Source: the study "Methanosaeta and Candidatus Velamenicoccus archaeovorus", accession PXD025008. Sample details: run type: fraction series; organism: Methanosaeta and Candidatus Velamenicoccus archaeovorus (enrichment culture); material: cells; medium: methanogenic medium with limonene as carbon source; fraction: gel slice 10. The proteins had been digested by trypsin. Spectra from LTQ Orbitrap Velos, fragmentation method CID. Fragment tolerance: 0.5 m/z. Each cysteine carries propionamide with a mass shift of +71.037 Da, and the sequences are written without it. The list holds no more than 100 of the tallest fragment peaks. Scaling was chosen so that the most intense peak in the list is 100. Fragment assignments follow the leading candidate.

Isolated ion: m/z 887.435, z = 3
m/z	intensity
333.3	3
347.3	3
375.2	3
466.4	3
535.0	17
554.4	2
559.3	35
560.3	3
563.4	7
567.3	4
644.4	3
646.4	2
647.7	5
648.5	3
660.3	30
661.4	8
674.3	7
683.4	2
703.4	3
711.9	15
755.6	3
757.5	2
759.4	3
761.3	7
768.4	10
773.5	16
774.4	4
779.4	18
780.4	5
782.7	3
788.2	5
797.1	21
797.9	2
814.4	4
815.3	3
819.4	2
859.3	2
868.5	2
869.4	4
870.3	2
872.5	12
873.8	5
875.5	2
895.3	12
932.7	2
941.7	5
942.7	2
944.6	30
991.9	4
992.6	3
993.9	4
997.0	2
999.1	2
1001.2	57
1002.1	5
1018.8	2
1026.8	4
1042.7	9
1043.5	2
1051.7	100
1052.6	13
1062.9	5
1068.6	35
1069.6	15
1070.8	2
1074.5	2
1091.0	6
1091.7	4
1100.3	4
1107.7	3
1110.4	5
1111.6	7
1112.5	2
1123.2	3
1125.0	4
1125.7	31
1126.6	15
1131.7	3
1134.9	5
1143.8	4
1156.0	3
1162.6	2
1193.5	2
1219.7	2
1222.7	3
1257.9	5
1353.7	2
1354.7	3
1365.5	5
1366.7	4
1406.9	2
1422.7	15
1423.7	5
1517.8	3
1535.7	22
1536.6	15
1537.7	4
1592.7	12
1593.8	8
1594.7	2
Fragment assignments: 333.3 is y2 +WK | 559.3 is y4 +PE | 660.3 is y5 +T | 773.5 is y6 +L | 872.5 is y7 +V | 1068.6 is y9 +PV | 535.0 is y9^2+ | 1125.7 is y10 +G | 1143.8 is y22^2+ | 375.2 is b4 | 779.4 is b8 | 1193.5 is b12 | 1365.5 is b14 +TA | 1422.7 is b15 +G | 711.9 is b15^2+ | 1535.7 is b16 +I | 768.4 is b16^2+ | 1592.7 is b17 +G | 797.1 is b17^2+ | 895.3 is b19^2+ +PV | 944.6 is b20^2+ +V | 1001.2 is b21^2+ +L | 1051.7 is b22^2+ +T | 1107.7 is y10-H2O | 1042.7 is b22-H2O^2+ | 560.3 is y4 M+1 | 661.4 is y5 M+1 | 774.4 is y6 M+1 | 780.4 is b8 M+1 | 1069.6 is y9 M+1 | 1126.6 is y10 M+1 | 1423.7 is b15 M+1 | 1536.6 is b16 M+1 | 1593.8 is b17 M+1
Potential peptides:
* M(+15.99)GGISGPYPDSDTAGIGPVVLTPEWK	99%
Explained intensity: 72%; Residues whose order the peaks leave open: M1-I4, S5-Y8, P9-D12, T13-A14, P18-V19, P23-E24, W25-K26